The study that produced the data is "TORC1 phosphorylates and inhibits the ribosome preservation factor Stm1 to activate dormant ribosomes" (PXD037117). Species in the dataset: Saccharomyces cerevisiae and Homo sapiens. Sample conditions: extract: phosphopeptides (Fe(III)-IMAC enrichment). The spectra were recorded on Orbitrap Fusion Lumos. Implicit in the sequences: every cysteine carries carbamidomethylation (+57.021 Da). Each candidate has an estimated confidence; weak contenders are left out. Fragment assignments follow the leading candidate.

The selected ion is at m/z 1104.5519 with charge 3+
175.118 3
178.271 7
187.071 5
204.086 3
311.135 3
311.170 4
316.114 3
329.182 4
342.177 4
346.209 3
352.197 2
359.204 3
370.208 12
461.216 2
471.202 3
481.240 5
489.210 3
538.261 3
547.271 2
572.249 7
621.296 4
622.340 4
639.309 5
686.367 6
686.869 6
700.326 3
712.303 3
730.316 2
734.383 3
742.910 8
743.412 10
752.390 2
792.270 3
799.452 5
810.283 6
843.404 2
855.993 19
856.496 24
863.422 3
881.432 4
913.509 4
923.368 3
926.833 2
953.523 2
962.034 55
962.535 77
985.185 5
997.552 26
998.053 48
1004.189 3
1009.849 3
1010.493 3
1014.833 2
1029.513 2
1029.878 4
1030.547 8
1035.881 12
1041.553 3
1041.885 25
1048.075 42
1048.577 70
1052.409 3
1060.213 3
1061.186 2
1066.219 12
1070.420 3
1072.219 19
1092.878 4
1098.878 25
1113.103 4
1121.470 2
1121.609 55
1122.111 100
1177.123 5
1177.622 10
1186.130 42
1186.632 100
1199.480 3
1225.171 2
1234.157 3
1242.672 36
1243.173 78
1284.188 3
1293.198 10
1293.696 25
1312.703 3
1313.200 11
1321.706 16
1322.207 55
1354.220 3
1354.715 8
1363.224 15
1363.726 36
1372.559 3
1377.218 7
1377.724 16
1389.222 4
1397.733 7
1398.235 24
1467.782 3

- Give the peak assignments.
  175.118 is y(1), 311.170 is b(4)-H2O, 329.182 is b(4), 342.177 is y(3)-NH3, 359.204 is y(3), 461.216 is a(5), 471.202 is b(5)-H2O, 489.210 is b(5), 572.249 is b(6)-H3PO4, 622.340 is y(12)^2+, 686.367 is y(13)^2+, 686.869 is y(13)^2+ isotope, 730.316 is b(8)-H3PO4, 742.910 is y(14)^2+, 743.412 is y(14)^2+ isotope, 799.452 is y(15)^2+, 810.283 is b(8)-H2O, 843.404 is b(9)-H3PO4, 855.993 is y(16)^2+, 856.496 is y(16)^2+ isotope, 913.509 is y(17)^2+, 923.368 is b(9)-H2O, 953.523 is y(18)-NH3^2+, 962.034 is y(18)^2+, 962.535 is y(18)^2+ isotope, 997.552 is y(19)^2+, 998.053 is y(19)^2+ isotope, 1030.547 is y(10), 1048.075 is y(20)^2+, 1048.577 is y(20)^2+ isotope, 1052.409 is b(10)-H2O, 1070.420 is b(10), 1098.878 is prec-NH3^3+, 1113.103 is y(21)-NH3^2+, 1121.609 is y(21)^2+, 1122.111 is y(21)^2+ isotope, 1177.123 is y(22)-H2O^2+, 1177.622 is y(22)-NH3^2+, 1186.130 is y(22)^2+, 1186.632 is y(22)^2+ isotope, 1199.480 is b(11)-H2O, 1242.672 is y(23)^2+, 1243.173 is y(23)^2+ isotope, 1284.188 is y(24)-H2O^2+, 1293.198 is y(24)^2+, 1293.696 is y(24)^2+ isotope, 1312.703 is y(25)-H2O^2+, 1313.200 is y(25)-NH3^2+, 1321.706 is y(25)^2+, 1363.224 is y(26)-H3PO4^2+, 1363.726 is y(26)-H3PO4^2+ isotope, 1467.782 is y(14)-NH3

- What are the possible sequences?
  LGTGCT(ph)GTLEFTAPDLIIQGRPVSSSTLPSR (confidence 0.85) or LGTGCTGT(ph)LEFTAPDLIIQGRPVSSSTLPSR (confidence 0.10)
The doubt is over which residue is modified.

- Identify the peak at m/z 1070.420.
  The signal at m/z 1070.420 corresponds to b(10), namely the first 10 residues (LGTGCTGTLE), charge 1+.

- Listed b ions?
  b4, b5 and b10.